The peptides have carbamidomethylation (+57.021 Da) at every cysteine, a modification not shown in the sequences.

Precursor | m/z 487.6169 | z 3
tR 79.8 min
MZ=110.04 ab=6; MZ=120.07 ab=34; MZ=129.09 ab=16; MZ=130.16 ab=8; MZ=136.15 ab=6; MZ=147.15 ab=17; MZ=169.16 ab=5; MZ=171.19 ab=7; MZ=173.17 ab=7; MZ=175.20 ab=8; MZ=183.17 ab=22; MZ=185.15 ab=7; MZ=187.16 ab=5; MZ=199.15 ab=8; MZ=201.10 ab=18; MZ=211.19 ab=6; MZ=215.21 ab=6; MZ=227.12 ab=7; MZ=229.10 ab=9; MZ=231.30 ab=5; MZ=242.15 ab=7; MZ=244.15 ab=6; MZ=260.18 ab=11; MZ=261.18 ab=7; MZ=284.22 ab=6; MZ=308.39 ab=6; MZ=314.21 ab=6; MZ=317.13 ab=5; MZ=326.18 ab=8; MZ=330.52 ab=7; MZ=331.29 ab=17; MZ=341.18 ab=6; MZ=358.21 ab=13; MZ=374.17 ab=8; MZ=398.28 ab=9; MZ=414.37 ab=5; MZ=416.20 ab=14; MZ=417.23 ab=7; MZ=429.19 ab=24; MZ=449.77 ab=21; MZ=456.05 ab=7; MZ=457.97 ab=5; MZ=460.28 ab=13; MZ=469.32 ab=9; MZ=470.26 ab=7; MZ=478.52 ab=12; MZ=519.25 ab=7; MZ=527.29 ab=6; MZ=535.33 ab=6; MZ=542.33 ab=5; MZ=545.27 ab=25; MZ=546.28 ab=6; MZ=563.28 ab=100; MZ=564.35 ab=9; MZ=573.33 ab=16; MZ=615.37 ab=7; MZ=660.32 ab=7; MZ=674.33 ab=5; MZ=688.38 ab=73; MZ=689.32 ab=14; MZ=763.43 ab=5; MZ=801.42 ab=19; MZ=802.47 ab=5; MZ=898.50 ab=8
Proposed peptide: KTVSFPIDIEALK, probability 99%
Modified residues: none | Elemental formula: C68H113N15O20 | Precursor mass error: +0.2 ppm | Backbone bonds with an ion: 9 of 12 | Order taken from the database: K1-S4
Marked peaks: 147.15 (y1 +K), 260.18 (y2 +L), 331.29 (y3 +A), 460.28 (y4 +E), 573.33 (y5 +I), 688.38 (y6 +D), 801.42 (y7 +I), 898.50 (y8 +P), 449.77 (y8^2+), 416.20 (b4), 563.28 (b5 +F), 660.32 (b6 +P), 129.09 (y1-H2O), 242.15 (y2-H2O), 314.21 (y3-NH3), 398.28 (b4-H2O), 545.27 (b5-H2O), 535.33 (a5), 120.07 (Imm-F), 564.35 (b5 iso1), 689.32 (y6 iso1), 802.47 (y7 iso1)

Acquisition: The sample under study is from Salmonella phage SPN3US. Protease for the digest: trypsin. What were the spectra measured on? Orbitrap Fusion Lumos. Fragment m/z values are accurate only to about 0.5.